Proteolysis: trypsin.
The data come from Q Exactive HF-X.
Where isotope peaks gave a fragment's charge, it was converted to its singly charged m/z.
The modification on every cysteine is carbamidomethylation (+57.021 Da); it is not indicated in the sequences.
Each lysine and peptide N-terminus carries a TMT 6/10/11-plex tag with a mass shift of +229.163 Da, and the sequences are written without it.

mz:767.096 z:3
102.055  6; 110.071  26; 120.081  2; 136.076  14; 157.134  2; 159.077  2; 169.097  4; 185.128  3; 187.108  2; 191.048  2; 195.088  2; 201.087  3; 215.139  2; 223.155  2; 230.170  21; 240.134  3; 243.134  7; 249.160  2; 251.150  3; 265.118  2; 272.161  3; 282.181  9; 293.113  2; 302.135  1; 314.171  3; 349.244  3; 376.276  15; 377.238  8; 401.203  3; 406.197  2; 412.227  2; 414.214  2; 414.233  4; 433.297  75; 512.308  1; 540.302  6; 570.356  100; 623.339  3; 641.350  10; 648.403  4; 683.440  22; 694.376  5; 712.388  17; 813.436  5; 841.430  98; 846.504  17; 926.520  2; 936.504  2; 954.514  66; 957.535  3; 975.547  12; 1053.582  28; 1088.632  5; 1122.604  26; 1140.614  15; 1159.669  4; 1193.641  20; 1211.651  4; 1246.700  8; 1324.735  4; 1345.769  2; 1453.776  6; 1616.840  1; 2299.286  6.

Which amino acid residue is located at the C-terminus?
Lysine, written K.

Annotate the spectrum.
m/z 376.276: y1 +K
m/z 433.297: y2 +G
m/z 570.356: y3 +H
m/z 683.440: y4 +L
m/z 846.504: y5 +Y
m/z 975.547: y6 +E
m/z 1088.632: y7 +L
m/z 1159.669: y8 +A
m/z 1246.700: y9 +S
m/z 1345.769: y10 +V
m/z 377.238: b1 +F
m/z 540.302: b2 +Y
m/z 641.350: b3 +T
m/z 712.388: b4 +A
m/z 841.430: b5 +E
m/z 954.514: b6 +I
m/z 1053.582: b7 +V
m/z 1140.614: b8 +S
m/z 1211.651: b9 +A
m/z 1324.735: b10 +L
m/z 1453.776: b11 +E
m/z 1616.840: b12 +Y
m/z 957.535: y6-H2O
m/z 623.339: b3-H2O
m/z 694.376: b4-H2O
m/z 936.504: b6-H2O
m/z 1122.604: b8-H2O
m/z 1193.641: b9-H2O
m/z 349.244: a1
m/z 512.308: a2
m/z 813.436: a5
m/z 926.520: a6
m/z 2299.286: prec
m/z 157.134: AL-CO internal
m/z 159.077: SA internal
m/z 169.097: VS-H2O internal
m/z 185.128: AL internal
m/z 187.108: VS internal
m/z 195.088: HG internal
m/z 201.087: AE internal
m/z 215.139: EI-CO internal
m/z 223.155: LH-CO internal
m/z 243.134: EI internal
m/z 251.150: LH internal
m/z 265.118: YT internal
m/z 272.161: SAL internal
m/z 293.113: EY internal
m/z 302.135: TAE internal
m/z 314.171: AEI internal
m/z 401.203: SALE internal
m/z 406.197: LEY internal
m/z 414.214: YLH internal
m/z 102.055: E immonium
m/z 110.071: H immonium
m/z 120.081: F immonium
m/z 136.076: Y immonium
m/z 230.170: intact tag

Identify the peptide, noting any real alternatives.
FYTAEIVSALEYLHGK (confident)

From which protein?
3-phosphoinositide-dependent protein kinase 1 (PDPK1, O15530), residues 184 to 199; it is shared, with other genes numbering 1.

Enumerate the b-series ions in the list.
b1, b2, b3, b4, b5, b6, b7, b8, b9, b10, b11 and b12.